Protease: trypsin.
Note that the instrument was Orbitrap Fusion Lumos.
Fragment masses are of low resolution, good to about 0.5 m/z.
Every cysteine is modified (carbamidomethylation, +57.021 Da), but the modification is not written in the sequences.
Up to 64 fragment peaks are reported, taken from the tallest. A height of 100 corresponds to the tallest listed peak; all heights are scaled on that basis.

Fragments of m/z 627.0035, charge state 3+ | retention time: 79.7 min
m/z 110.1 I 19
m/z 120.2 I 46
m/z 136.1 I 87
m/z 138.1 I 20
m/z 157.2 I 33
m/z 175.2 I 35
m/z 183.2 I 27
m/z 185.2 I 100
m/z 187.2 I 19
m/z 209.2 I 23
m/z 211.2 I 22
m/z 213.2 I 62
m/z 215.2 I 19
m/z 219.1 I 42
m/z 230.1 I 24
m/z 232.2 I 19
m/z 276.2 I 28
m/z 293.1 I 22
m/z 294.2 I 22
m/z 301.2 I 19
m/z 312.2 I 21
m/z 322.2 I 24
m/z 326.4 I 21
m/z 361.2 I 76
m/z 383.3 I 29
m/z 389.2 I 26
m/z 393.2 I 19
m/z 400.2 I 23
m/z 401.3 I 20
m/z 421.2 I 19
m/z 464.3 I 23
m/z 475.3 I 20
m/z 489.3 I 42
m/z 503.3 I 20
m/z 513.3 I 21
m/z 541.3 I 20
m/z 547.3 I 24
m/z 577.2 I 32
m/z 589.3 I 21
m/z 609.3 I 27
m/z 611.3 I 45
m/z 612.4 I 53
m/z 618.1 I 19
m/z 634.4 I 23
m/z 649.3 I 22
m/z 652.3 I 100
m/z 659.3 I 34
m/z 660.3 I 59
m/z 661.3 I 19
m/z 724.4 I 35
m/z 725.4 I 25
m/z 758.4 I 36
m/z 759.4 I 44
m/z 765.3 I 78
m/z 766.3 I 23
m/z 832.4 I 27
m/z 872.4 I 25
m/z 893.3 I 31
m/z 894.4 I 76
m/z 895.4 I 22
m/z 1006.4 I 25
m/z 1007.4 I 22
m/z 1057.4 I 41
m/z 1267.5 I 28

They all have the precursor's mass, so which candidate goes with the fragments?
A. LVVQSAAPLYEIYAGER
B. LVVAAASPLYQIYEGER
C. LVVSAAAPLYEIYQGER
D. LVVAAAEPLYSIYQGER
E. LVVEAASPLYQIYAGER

C. Matched fragment ions of the b and y series: 5 for A, 11 for B, 15 for C, 9 for D and 5 for E.

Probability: 0.99
Assigned peaks:
136.1 → immonium Y
175.2 → y1
185.2 → a2
213.2 → b2
294.2 → b3-H2O
312.2 → b3
361.2 → y3
383.3 → y6^2+
489.3 → y4
513.3 → a6
541.3 → b6
612.4 → b7
634.4 → y10^2+
652.3 → y5
765.3 → y6
766.3 → y6 isotope
894.4 → y7
895.4 → y7 isotope
1057.4 → y8
1267.5 → y10